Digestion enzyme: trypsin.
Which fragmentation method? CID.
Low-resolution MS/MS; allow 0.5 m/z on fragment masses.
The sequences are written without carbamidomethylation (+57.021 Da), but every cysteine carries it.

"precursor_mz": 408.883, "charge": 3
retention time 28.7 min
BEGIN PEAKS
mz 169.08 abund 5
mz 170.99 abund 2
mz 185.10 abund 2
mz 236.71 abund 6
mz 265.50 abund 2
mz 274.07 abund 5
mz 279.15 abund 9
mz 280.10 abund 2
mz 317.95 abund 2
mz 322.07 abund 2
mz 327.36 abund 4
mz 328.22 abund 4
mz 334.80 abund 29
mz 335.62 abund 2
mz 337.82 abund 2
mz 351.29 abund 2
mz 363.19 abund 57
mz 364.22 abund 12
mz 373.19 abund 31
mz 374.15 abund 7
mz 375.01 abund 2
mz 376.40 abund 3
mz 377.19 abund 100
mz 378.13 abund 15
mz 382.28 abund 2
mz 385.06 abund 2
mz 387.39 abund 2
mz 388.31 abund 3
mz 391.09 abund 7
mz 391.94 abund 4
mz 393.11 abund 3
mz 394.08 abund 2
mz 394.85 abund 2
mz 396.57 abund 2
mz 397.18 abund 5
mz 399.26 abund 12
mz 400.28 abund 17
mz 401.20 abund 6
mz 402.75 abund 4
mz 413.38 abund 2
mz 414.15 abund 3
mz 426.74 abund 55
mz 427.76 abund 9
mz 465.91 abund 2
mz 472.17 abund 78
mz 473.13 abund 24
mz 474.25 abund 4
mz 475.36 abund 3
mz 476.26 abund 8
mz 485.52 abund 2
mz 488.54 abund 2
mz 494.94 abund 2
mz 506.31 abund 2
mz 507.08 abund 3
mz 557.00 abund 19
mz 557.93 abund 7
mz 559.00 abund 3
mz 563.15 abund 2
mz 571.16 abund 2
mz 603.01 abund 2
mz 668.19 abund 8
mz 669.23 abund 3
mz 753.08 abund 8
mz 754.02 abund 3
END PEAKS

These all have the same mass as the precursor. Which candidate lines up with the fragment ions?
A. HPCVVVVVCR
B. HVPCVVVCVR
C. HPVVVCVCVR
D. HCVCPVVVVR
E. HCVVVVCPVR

D, peptide HCVCPVVVVR. Series b and y, matched ions: 3 for A, 5 for B, 3 for C, 15 for D and 4 for E.

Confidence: near certain
Peak annotations: y2 = 274.07, b4^2 = 279.15, y6^2 = 334.80, y3 = 373.19, y3 iso1 = 374.15, b6^2 = 377.19, b3 = 397.18, b7^2 = 426.74, y4 = 472.17, y4 iso1 = 473.13, b8^2 = 476.26, b4 = 557.00, b4 iso1 = 557.93, y6 = 668.19, y6 iso1 = 669.23, b6 = 753.08, b6 iso1 = 754.02